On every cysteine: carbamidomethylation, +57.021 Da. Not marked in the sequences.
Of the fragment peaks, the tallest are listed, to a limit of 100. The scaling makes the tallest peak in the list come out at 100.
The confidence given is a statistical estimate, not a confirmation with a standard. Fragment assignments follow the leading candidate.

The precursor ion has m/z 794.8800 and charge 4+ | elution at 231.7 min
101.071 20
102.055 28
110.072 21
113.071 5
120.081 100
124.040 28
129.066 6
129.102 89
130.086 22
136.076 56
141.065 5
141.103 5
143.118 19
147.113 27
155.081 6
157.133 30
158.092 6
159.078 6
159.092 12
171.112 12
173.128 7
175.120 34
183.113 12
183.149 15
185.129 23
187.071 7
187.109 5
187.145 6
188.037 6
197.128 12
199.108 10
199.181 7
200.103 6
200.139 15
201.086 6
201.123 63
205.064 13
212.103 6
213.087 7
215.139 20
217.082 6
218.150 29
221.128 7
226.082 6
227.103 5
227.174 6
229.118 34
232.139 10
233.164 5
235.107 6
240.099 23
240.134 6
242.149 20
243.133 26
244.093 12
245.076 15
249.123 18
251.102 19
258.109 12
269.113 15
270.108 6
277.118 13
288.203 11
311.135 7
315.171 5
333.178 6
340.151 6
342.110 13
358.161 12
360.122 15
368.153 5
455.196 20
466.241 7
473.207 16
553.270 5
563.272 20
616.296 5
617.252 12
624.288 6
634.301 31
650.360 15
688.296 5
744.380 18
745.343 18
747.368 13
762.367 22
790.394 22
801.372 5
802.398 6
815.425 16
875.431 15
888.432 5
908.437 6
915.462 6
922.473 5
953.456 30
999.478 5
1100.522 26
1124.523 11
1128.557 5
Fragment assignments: {"147.113": "y1+ +K", "218.150": "y2+ +A", "333.178": "y3+ +D", "563.272": "y5+ +TE", "634.301": "y6+ +A", "762.367": "y7+ +Q", "875.431": "y8+ +L", "185.129": "b2+ +AL", "129.102": "y1-H2O+", "130.086": "y1-NH3+", "200.139": "y2-H2O+", "201.123": "y2-NH3+", "315.171": "y3-H2O+", "616.296": "y6-H2O+", "745.343": "y7-NH3+", "801.372": "y14-H2O++", "553.270": "b5-NH3+", "157.133": "a2+", "340.151": "int. VEE-H2O", "358.161": "int. VEE", "101.071": "imm(Q)", "102.055": "imm(E)"}
Best candidate: ALEQQVEEMRTQLEELEDELQATEDAK as its M+1 isotope [0.85]
Modified residues: none | Chemical formula: C131H215N35O54S | Backbone bonds with an ion: 8 of 26 | Source protein: Myosin-10 (MYH10, P35580) | Residues: 1536-1562 | Protein's organism: Homo sapiens | Order not fixed by the main ion series: A1-L2, E3-E19, T23-E24

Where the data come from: Sample source (organism): Homo sapiens. Conditions of this sample: material: primary fibroblasts; treatment: untreated control; extract: nuclear protein fraction; method: LC-MS/MS Q Exactive, data-dependent, label-free. Protease: trypsin. Ions fragmented via HCD.